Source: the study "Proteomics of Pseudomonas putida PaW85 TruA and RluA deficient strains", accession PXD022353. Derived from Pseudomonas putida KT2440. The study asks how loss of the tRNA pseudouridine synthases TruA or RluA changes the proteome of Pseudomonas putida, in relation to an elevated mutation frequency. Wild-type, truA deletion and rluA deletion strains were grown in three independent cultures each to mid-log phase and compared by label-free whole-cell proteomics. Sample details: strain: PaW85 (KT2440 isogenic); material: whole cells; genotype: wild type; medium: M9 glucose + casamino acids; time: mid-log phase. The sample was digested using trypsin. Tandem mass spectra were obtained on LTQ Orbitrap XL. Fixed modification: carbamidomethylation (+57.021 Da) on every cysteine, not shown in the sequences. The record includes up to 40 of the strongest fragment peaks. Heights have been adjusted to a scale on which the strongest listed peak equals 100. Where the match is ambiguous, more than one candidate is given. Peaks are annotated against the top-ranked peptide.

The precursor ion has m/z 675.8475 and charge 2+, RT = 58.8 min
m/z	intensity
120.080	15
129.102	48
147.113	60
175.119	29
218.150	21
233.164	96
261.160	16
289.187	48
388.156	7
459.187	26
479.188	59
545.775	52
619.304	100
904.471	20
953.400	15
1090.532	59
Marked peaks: {"y1 +K": 147.11, "y2 +A": 218.15, "y3 +A": 289.19, "y9": 904.47, "y11 +GE": 1090.53, "y11++": 545.78, "y12++ +F": 619.30, "b2 +IF": 261.16, "y1-H2O": 129.10, "a2": 233.16, "immonium F": 120.08}
Proposed peptide: IFGETKEAADAAK (very high, 99%)
Formula: C59H95N15O21
Calculated monoisotopic mass: 1349.6827 Da
Precursor neutral mass: 1349.680 Da
Residues the ladder does not order: G3-E4, T5-D10